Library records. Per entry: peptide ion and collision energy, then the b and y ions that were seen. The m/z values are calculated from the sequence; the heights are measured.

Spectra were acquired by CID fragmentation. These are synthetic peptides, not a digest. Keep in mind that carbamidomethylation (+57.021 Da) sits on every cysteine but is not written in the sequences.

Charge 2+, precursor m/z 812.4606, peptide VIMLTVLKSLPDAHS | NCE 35
243.109 4 y2
314.146 17 y3
344.200 7 b3
427.722 10 y8++
429.173 4 y4
457.284 5 b4
484.264 1 y9++
526.226 92 y5
533.798 4 y10++
549.851 1 b10++
558.332 10 b5
584.322 7 y11++
598.378 1 b11++
639.310 62 y6
640.864 27 y12++
657.400 22 b6
691.410 4 b13++
706.384 44 y13++
726.342 60 y7
759.939 100 b14++
762.926 5 y14++
770.484 17 b7
854.437 45 y8
898.579 7 b8
967.521 61 y9
985.611 21 b9
1066.589 23 y10
1098.696 44 b10
1167.637 29 y11
1195.748 2 b11
1280.721 10 y12
1310.775 36 b12
1381.812 19 b13
1411.761 8 y13

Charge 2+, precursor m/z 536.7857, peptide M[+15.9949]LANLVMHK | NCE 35
261.127 27 b2
284.172 10 y2
314.186 2 y5++
332.164 20 b3
406.726 8 y7++
415.212 29 y3
446.207 7 b4
463.733 5 b8++
514.281 33 y4
559.291 13 b5
627.365 19 y5
658.359 11 b6
741.408 56 y6
789.400 5 b7
812.445 100 y7
925.529 7 y8
926.459 20 b8

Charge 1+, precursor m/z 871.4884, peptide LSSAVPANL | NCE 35
317.182 1 y3
414.235 100 y4
458.261 3 b5
513.303 6 y5
555.314 1 b6
626.351 5 b7
671.372 1 y7
740.394 10 b8
758.404 3 y8

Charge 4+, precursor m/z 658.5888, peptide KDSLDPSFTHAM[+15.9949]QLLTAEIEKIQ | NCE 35
260.160 2 y2
315.695 5 y5++
380.216 2 y6++
388.255 7 y3
415.735 5 y7++
444.245 1 b4
466.258 5 y8++
492.226 2 b13+++
496.240 2 b9++
517.298 32 y4
529.921 4 b14+++
547.627 3 y14+++
559.272 6 b5
564.770 2 b10++
567.615 6 b15+++
579.342 2 y10++
600.288 2 b11++
601.298 18 b16+++
624.977 11 b17+++
630.382 31 y5
643.372 7 y11++
667.991 13 b18+++
673.806 2 b12++
691.694 6 y18+++
705.686 19 b19+++
716.889 2 y12++
730.037 3 y19+++
737.835 6 b13++
743.357 1 b7
748.700 7 b20+++
752.408 3 y13++
759.425 19 y6
767.731 2 y20+++
791.398 14 b21+++
794.377 18 b14++
796.742 13 y21+++
820.937 3 y14++
829.093 100 b22+++
830.462 48 y7
835.084 5 y22+++
850.919 32 b15++
871.461 1 y15++
890.425 2 b8
901.443 22 b16++
931.509 7 y8
936.962 18 b17++
944.995 2 y16++
1001.483 43 b18++
1058.025 1 b19++
1122.546 4 b20++
1186.594 3 b21++

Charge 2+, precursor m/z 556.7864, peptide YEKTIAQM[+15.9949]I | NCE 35
279.137 60 y2
293.113 47 b2
407.196 30 y3
410.733 2 y7++
417.721 2 b7++
421.208 18 b3
475.255 2 y8++
478.233 74 y4
491.239 100 b8++
522.256 10 b4
591.317 13 y5
635.340 63 b5
692.365 35 y6
706.377 52 b6
820.460 97 y7
834.436 67 b7
949.502 7 y8
981.471 14 b8

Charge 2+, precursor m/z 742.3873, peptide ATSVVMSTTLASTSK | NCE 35
234.145 7 y2
260.124 1 b3
335.193 4 y3
354.200 3 y7++
359.193 10 b4
422.225 38 y4
458.261 20 b5
493.262 18 y5
513.760 3 y10++
563.295 4 y11++
589.301 27 b6
606.346 23 y6
612.829 21 y12++
656.345 17 y13++
676.333 32 b7
707.393 24 y7
777.381 6 b8
808.441 77 y8
878.429 13 b9
895.473 100 y9
991.513 8 b10
1026.514 82 y10
1062.550 17 b11
1125.582 49 y11
1149.582 3 b12
1224.650 7 y12
1250.630 4 b13
1311.682 3 y13
1337.662 8 b14

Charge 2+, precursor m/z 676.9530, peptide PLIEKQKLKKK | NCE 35
211.144 7 b2
275.208 5 y2
324.228 4 b3
403.303 6 y3
450.821 2 y7++
453.271 7 b4
475.805 1 b8++
516.387 5 y4
539.853 22 b9++
571.885 16 y9++
581.366 9 b5
603.900 100 b10++
628.427 12 y10++
644.482 19 y5
709.424 4 b6
772.540 9 y6
837.519 9 b7
900.635 11 y7
950.603 19 b8
1029.678 12 y8
1078.698 21 b9
1142.762 6 y9
1206.793 3 b10

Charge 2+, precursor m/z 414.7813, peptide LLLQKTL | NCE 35
132.102 2 y1
227.175 43 b2
233.150 3 y2
301.697 10 y5++
340.259 9 b3
349.234 3 b6++
358.239 3 y6++
361.245 6 y3
468.318 3 b4
489.303 16 y4
596.413 3 b5
602.387 100 y5
697.461 9 b6
715.471 6 y6